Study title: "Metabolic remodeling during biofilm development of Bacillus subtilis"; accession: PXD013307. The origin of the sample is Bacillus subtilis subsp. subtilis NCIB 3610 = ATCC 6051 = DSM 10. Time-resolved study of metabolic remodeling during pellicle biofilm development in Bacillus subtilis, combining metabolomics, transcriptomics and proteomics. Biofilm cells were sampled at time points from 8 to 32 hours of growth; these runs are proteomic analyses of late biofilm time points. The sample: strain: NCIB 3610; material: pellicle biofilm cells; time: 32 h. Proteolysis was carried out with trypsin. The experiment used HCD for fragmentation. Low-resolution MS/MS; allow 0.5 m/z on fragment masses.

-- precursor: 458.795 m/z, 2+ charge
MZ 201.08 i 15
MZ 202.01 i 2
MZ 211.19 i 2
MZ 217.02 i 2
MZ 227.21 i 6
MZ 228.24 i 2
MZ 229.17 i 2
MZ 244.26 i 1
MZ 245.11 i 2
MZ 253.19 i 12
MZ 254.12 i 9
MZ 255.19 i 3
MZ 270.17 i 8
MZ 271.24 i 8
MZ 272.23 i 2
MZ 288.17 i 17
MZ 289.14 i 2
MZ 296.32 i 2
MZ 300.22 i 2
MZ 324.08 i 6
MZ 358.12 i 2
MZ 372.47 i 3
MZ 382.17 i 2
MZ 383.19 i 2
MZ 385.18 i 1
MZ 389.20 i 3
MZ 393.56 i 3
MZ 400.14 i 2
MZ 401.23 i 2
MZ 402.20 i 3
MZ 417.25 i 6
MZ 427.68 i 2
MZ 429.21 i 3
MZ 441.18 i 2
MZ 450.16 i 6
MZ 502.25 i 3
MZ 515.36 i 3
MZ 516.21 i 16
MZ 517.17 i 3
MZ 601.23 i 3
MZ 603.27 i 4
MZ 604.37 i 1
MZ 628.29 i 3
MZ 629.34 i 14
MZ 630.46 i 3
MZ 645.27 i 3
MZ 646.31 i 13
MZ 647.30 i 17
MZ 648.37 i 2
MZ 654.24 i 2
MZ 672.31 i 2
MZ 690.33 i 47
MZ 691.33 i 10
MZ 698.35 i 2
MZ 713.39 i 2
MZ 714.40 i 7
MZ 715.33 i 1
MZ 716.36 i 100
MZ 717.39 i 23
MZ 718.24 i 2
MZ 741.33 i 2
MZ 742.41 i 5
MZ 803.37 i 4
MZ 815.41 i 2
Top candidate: LISTITIR
Probability: 99%
Mods: none
Cleavages seen: 7 of 7
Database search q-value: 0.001
Observed mass: 915.575 Da
Order not fixed by the main ion series: none
Fragment assignments:
| m/z | ion |
|---|---|
| 690.33 | y6 |
| 288.17 | y2 |
| 629.34 | b6 |
| 691.33 | y6+i |
| 270.17 | y2-18 |
| 714.40 | a7 |
| 227.21 | b2 |
| 742.41 | b7 |
| 603.27 | y5 |
| 803.37 | y7 |
| 402.20 | y7(2+) |
| 630.46 | b6+i |
| 502.25 | y4 |
| 389.20 | y3 |
| 604.37 | y5+i |